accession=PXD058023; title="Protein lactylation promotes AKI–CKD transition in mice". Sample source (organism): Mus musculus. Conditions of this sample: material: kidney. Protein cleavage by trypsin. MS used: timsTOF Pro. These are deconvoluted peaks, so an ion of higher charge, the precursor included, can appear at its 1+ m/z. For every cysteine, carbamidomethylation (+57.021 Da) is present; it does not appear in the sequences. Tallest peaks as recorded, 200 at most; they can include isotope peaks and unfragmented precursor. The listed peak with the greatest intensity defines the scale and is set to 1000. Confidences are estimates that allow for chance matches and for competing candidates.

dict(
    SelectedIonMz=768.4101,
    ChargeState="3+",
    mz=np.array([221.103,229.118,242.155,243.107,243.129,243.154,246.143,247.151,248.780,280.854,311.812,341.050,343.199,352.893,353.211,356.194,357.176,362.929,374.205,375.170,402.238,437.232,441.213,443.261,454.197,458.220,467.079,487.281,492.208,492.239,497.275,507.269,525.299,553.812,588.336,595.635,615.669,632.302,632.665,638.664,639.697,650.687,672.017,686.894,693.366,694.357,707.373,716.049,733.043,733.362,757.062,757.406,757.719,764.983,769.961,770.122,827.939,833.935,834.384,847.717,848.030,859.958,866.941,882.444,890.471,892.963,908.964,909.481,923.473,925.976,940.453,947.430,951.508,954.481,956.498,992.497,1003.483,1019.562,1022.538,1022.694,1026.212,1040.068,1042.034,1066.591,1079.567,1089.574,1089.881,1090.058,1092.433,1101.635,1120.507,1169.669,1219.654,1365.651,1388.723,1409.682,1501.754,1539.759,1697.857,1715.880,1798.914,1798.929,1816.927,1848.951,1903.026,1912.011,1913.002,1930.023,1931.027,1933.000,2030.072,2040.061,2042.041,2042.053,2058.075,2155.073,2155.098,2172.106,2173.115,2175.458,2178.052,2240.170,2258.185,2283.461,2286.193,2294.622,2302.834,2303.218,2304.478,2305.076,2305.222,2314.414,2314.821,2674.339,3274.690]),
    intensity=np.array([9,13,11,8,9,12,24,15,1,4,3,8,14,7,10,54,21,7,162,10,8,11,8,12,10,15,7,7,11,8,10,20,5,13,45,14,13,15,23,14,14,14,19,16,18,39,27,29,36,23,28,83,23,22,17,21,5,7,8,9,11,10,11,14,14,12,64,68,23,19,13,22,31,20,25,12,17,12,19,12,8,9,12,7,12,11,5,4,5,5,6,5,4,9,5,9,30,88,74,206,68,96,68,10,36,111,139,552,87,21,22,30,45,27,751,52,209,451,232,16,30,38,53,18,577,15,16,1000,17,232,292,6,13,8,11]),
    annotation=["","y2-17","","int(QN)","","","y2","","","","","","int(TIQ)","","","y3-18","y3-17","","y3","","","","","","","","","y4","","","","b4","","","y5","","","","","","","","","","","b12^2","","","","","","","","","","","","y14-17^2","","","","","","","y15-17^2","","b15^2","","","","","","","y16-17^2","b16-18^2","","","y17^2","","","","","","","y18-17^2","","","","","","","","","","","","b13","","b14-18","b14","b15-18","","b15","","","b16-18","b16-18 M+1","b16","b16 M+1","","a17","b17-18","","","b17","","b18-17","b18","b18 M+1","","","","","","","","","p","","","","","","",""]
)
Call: QHLQIQSSQSHLNK(hib)TIQNL
Reliability: probable, 90%
Mass error: +2.4 ppm; Bonds covered: 9 of 18; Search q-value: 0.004; Taxon: Mus musculus; Precursor neutral mass: 2302.208 Da; Peptide ends: one end was not made by the enzyme; Order taken from the database: Q1-H2, L3-Q4, I5-L12